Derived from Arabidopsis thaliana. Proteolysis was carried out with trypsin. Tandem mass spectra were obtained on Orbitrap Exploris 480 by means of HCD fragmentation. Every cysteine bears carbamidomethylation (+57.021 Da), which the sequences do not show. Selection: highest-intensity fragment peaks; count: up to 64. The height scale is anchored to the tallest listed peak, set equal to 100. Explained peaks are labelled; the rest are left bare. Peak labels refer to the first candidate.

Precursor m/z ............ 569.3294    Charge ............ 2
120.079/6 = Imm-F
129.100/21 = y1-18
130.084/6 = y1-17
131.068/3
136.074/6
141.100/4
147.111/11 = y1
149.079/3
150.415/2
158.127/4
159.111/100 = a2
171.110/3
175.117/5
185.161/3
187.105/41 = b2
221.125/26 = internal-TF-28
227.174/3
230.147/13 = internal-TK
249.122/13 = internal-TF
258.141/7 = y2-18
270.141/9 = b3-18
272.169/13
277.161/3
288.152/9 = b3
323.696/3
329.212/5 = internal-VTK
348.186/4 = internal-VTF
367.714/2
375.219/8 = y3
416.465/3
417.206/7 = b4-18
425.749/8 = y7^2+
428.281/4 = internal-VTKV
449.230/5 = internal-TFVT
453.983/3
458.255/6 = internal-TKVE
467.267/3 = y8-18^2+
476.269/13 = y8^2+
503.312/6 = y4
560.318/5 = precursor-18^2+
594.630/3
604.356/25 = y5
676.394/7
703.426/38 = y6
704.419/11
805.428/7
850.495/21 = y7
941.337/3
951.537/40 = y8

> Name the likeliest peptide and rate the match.
SVTFVTKVEK (confidence 99%)

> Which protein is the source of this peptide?
Nitrilase 1 (NIT1, P32961), residues 330 to 339 (shared; other genes: 2).